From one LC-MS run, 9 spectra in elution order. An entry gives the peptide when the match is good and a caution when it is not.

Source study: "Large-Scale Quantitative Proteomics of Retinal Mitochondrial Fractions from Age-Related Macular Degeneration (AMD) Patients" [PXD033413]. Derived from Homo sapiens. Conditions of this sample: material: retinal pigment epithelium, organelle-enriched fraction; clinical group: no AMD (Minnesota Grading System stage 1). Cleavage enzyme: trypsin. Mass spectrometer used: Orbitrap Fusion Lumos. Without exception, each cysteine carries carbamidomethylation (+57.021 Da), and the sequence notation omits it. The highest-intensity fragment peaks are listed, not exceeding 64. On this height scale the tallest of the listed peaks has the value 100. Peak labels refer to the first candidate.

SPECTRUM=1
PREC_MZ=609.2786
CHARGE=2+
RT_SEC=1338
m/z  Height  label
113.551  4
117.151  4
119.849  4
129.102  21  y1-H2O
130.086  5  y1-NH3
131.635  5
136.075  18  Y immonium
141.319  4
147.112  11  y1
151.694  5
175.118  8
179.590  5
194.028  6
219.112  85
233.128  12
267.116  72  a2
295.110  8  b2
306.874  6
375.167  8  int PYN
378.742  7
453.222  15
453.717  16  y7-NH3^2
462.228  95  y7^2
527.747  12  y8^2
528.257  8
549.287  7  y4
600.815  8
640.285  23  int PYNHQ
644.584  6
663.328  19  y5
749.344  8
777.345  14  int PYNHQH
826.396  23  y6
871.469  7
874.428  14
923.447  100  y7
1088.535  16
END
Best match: YMPYNHQHK
ID confidence: 99%
Other contenders: none
Share of listed intensity explained: 66%
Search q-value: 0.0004
Taxon: Homo sapiens

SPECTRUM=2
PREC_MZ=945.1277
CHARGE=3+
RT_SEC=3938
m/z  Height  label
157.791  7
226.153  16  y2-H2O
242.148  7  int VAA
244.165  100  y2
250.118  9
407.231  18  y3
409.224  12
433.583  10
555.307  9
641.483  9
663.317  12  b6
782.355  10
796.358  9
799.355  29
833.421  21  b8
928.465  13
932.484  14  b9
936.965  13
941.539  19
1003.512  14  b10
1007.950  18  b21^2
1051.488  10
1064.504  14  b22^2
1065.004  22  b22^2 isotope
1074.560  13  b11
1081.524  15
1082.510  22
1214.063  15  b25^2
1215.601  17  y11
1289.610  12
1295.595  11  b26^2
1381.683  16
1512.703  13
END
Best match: KEGGQYGLVAACAAGGQGHAMIVEAYPK
ID confidence: 90%
Other contenders: none
Share of listed intensity explained: 57%
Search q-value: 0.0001
Taxon: Homo sapiens

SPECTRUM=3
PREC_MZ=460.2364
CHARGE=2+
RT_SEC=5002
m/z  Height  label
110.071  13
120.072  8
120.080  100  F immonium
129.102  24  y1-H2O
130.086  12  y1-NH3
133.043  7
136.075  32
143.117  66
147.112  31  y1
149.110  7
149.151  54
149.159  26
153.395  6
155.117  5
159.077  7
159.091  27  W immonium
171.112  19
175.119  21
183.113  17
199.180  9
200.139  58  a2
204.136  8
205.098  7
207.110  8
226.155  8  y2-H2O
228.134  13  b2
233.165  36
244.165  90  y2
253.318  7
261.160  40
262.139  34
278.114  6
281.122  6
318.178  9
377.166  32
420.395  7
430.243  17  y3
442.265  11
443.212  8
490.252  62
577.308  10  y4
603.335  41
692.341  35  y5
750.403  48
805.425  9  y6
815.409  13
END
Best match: NLDFWPK
ID confidence: 99%
Other contenders: none
Share of listed intensity explained: 39%
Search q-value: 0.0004
Taxon: Homo sapiens
Probable co-eluting peptide: GLFIIDDK, charge 2, m/z 460.76; its peaks: b2 171.112, y2 262.139, b3 318.178, y3 377.166, y4 490.252, y5 603.335, y6 750.403

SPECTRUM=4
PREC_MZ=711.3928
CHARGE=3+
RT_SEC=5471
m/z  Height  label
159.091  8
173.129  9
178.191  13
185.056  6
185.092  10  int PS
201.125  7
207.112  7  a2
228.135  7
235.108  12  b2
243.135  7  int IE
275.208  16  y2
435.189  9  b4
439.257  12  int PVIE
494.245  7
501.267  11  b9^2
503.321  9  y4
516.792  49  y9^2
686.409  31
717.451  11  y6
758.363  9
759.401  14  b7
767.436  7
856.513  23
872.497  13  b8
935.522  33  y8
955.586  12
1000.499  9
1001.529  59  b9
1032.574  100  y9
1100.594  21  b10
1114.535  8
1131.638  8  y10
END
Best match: FSAEKPVIEVPSMTILDKK
ID confidence: 99%
Other contenders: none
Share of listed intensity explained: 72%
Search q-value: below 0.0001
Taxon: Homo sapiens

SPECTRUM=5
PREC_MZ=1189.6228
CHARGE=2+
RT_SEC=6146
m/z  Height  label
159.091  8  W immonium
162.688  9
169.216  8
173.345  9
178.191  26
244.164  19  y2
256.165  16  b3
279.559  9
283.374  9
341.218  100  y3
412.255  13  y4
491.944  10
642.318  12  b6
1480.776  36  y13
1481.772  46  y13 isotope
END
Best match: AAIAWEAGKPLCIEEVEVAPPK
ID confidence: 90%
Other contenders: none
Share of listed intensity explained: 76%
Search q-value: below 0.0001
Taxon: Homo sapiens

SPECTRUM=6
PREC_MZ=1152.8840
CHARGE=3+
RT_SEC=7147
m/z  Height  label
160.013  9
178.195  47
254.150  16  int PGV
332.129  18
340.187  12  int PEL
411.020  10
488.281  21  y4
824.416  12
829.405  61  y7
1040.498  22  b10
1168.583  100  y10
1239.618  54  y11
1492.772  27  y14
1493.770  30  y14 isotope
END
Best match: AIGPTETPSWPAPDAAAEDSPGVAPELPEDEAIR
ID confidence: 60%
Other contenders: none

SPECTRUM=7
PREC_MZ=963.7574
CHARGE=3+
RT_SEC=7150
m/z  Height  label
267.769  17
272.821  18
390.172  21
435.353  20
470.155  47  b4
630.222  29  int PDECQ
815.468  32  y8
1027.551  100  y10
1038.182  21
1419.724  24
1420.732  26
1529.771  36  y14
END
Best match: [Gln->pyro-Glu]-QENDFNPDECQPYELPDGSVVINAR
ID confidence: 60%
Other contenders: none

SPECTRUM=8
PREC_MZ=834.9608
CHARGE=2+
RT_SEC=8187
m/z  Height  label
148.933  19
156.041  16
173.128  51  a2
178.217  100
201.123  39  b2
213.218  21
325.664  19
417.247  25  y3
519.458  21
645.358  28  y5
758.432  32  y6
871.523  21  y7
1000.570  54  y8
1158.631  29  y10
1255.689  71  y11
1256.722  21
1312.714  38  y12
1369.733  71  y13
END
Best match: SLVGGPSAELLLDLER
ID confidence: 99%
Other contenders: none
Share of listed intensity explained: 68%
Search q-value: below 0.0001
Taxon: Homo sapiens

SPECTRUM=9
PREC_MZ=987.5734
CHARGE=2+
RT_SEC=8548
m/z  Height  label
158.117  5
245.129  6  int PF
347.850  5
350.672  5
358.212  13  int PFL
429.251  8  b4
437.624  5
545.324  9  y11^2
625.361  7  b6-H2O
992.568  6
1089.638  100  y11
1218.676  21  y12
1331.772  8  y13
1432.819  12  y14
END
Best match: APFLLTLEPPGPLPLVSGR
ID confidence: 90%
Other contenders: none
Share of listed intensity explained: 87%
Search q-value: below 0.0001
Taxon: Homo sapiens